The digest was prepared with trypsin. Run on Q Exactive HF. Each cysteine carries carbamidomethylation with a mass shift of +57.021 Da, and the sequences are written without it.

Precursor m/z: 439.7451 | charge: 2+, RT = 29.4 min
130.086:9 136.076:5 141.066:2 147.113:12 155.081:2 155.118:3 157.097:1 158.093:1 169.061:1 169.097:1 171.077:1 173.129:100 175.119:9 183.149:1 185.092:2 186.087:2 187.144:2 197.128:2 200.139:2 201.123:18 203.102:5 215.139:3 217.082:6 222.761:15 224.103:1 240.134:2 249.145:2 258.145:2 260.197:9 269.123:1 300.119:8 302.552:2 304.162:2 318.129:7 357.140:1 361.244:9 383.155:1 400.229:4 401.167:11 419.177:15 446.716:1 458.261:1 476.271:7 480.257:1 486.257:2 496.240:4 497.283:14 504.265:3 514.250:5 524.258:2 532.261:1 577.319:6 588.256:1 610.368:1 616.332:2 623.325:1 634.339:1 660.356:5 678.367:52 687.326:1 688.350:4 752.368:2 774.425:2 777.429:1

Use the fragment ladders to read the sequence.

Neutral precursor mass: 877.476 Da, from m/z 439.7451 at charge 2+.

Series: y; read from: C-terminus; start: water plus a proton (19.018):
y1 147.113: +128.095 = K
y2 260.197: +113.084 = L/I
y3 361.244: +101.047 = T
y4 476.271: +115.027 = D
y5 577.319: +101.048 = T
y6 678.367: +101.048 = T
y7 777.429: +99.062 = V
The last y ion falls 101.05 short of MH+, which corresponds to T

TVTTDTLK is the matched peptide, and its calculated mass is 877.476 Da. The steps do not tell L from I, so the letters chosen there are not shown by the ladders.

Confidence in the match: very high, 99%
Peak annotations: y1 at 147.113, y2 at 260.197, y3 at 361.244, y4 at 476.271, y5 at 577.319, y6 at 678.367, y7 at 777.429, b2 at 201.123, y1-NH3 at 130.086, y4-H2O at 458.261, y6-H2O at 660.356, a2 at 173.129, int(TT-H2O) at 185.092, int(TL-CO) at 187.144, int(TL-H2O) at 197.128, int(TT) at 203.102, int(TL) at 215.139, int(TD) at 217.082, int(TTD-H2O) at 300.119, int(TTD) at 318.129, int(TTDT) at 419.177